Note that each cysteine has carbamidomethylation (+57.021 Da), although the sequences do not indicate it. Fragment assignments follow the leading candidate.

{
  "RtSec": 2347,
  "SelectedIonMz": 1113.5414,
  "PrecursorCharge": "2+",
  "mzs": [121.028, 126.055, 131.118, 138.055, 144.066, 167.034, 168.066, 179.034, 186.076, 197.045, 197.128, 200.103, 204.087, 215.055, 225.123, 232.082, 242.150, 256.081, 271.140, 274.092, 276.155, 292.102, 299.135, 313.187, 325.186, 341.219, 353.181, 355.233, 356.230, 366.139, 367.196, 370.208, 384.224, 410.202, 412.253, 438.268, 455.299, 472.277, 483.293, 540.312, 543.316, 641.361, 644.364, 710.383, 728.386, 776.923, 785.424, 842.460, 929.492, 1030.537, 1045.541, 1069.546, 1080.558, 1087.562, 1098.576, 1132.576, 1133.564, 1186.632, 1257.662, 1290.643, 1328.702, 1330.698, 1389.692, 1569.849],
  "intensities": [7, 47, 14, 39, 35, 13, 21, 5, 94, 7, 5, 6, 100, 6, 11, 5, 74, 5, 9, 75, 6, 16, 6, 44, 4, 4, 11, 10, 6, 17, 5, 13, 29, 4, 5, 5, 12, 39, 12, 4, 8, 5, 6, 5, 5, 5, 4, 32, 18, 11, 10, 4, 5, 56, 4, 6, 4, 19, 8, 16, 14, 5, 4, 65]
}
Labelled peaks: 276.155 -> y2; 472.277 -> y4; 543.316 -> y5; 644.364 -> y6; 842.460 -> y8; 929.492 -> y9; 1030.537 -> y10; 1087.562 -> y11; 1186.632 -> y12; 1257.662 -> y13; 1328.702 -> y14; 242.150 -> b2; 313.187 -> b3; 384.224 -> b4; 483.293 -> b5; 540.312 -> b6; 641.361 -> b7; 728.386 -> b8; 1098.576 -> b12; 1069.546 -> y11-H2O; 225.123 -> b2-NH3; 367.196 -> b4-NH3; 710.383 -> b8-H2O; 1080.558 -> b12-H2O; 356.230 -> a4; 455.299 -> a5; 138.055 -> HexNAc fragment; 144.066 -> HexNAc fragment; 168.066 -> HexNAc-2H2O; 186.076 -> HexNAc-H2O; 204.087 -> HexNAc; 274.092 -> NeuAc-H2O; 292.102 -> NeuAc; 366.139 -> HexHexNAc; 785.424 -> Y0++; 1569.849 -> Y0; 197.128 -> internal PV; 200.103 -> internal QA; 271.140 -> internal QAA; 370.208 -> internal QAAV
Rank 1: LQAAVGTSPTTAPVEK + O-linked sugar of composition HexNAc1Hex1NeuAc1 (+656.228 Da) (site open)
How sure: 90%
Neutral mass: 2225.068 Da

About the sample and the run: Taxonomy: Felis catus. Protease: trypsin. How were the spectra acquired? On Q Exactive, using HCD.